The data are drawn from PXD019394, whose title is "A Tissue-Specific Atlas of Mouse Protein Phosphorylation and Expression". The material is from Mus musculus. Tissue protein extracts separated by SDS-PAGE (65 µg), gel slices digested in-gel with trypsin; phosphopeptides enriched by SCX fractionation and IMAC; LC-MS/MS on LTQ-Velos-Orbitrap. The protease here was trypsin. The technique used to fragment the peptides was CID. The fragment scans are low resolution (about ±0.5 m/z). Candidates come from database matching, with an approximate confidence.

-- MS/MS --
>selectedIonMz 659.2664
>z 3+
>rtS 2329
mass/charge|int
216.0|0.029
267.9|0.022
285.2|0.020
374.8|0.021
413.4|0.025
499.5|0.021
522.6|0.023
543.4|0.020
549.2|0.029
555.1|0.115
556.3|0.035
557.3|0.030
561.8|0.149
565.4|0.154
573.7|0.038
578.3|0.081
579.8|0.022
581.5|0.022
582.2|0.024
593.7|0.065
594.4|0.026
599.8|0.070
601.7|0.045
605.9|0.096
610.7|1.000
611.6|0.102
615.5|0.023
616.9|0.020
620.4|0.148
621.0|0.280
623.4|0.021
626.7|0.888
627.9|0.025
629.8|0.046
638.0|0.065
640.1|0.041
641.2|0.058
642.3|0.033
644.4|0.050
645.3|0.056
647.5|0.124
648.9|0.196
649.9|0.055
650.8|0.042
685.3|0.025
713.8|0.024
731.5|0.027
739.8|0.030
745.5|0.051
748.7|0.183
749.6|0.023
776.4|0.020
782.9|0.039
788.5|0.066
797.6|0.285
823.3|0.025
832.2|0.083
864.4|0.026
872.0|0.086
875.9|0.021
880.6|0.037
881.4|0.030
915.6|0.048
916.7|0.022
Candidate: TNS[Phospho]PSIS[Phospho]PSM[Oxidation]LSNAEHK
Conf.: 85%
Also possible: TNSPS[Phospho]IS[Phospho]PSM[Oxidation]LSNAEHK, 10%
Formula: C74H124N22O35P2S
Monoisotopic mass: 1974.7795 Da
Mass error: -1.1 ppm
Intensity explained: 36%
Bonds covered: 5 of 16
From protein: Ataxin-2 (Atxn2, O70305)
Position in protein: 830-846
Peak assignments for the leading candidate: 626.7 is precursor-H3PO4+++; 797.6 is y14++; 648.9 is y11++; 748.7 is y13++ or y14-H3PO4++; 565.4 is y10++; 872.0 is y15-H2O++; 832.2 is y15-H3PO4++; 599.8 is y11-H3PO4++; 216.0 is b2; 685.3 is y6; 285.2 is b3-H3PO4